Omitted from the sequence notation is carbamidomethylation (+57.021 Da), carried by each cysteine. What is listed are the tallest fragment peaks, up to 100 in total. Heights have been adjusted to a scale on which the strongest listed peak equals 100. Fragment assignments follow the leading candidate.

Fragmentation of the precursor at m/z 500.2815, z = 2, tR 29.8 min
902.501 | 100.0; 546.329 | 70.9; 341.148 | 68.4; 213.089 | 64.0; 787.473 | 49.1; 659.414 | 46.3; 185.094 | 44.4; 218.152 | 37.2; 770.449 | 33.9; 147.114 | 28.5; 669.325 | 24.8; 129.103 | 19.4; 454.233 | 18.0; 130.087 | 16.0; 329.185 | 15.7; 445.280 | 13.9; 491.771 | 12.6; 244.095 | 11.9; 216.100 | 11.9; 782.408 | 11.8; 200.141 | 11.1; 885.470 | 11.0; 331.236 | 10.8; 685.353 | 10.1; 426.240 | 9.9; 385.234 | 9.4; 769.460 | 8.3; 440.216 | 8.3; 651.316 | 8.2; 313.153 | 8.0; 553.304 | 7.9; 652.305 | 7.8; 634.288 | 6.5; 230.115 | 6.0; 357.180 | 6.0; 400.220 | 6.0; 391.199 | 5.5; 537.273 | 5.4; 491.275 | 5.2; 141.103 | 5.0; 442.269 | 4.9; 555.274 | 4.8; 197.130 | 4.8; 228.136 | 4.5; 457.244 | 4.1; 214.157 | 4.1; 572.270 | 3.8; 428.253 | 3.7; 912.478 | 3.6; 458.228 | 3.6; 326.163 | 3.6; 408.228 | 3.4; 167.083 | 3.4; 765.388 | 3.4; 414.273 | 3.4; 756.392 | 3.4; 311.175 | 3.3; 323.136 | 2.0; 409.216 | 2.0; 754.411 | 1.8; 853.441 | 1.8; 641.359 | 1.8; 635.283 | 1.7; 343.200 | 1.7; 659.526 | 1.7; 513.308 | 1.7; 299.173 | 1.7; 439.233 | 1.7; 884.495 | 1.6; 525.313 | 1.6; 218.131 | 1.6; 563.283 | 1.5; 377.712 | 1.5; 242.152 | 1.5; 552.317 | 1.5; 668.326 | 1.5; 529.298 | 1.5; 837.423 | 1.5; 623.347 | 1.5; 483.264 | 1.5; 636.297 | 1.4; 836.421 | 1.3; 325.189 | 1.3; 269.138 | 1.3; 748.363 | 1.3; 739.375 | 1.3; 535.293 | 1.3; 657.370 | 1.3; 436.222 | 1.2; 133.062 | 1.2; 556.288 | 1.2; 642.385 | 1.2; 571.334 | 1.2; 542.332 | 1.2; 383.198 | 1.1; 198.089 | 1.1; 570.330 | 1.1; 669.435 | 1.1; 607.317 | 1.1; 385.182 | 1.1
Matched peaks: y1 +K at 147.114 | y2 +A at 218.152 | y3 +I at 331.236 | y4 +N at 445.280 | y5 +T at 546.329 | y6 +I at 659.414 | y7 +Q at 787.473 | y8 +D at 902.501 | b2 +PD at 213.089 | b3 +Q at 341.148 | b4 +I at 454.233 | b6 +TN at 669.325 | b7 +I at 782.408 | b8 +A at 853.441 | y1-H2O at 129.103 | y1-NH3 at 130.087 | y2-H2O at 200.141 | y4-NH3 at 428.253 | y5-NH3 at 529.298 | y6-NH3 at 642.385 | y7-H2O at 769.460 | y7-NH3 at 770.449 | y7-H2O++ at 385.234 | y8-H2O at 884.495 | y8-NH3 at 885.470 | b3-H2O at 323.136 | b4-H2O at 436.222 | b5-H2O at 537.273 | b6-H2O at 651.316 | b6-NH3 at 652.305 | b7-NH3 at 765.388 | b8-NH3 at 836.421 | a2 at 185.094 | a3 at 313.153 | a4 at 426.240 | a7 at 754.411 | p-H2O++ at 491.275 | p-NH3++ at 491.771 | int TN-H2O at 198.089 | int QI-CO at 214.157 | int TN at 216.100 | int NI at 228.136 | int QI at 242.152 | int DQ at 244.095 | int NIA at 299.173 | int ITN-H2O at 311.175 | int QIT-H2O at 325.189 | int ITN at 329.185 | int QIT at 343.200 | int DQI at 357.180 | int TNIA at 400.220 | int ITNI at 442.269 | int QITN at 457.244 | int DQIT at 458.228
Best hit: PDQITNIAK
Confidence in the match: 99%
Modified residues: none; Explained intensity: 87%; Bond coverage: 8 of 8; Taxon: Homo sapiens; Neutral mass: 998.548 Da; Stretches of unproven order: none

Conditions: The biological material was derived from Homo sapiens. Fragmented by HCD.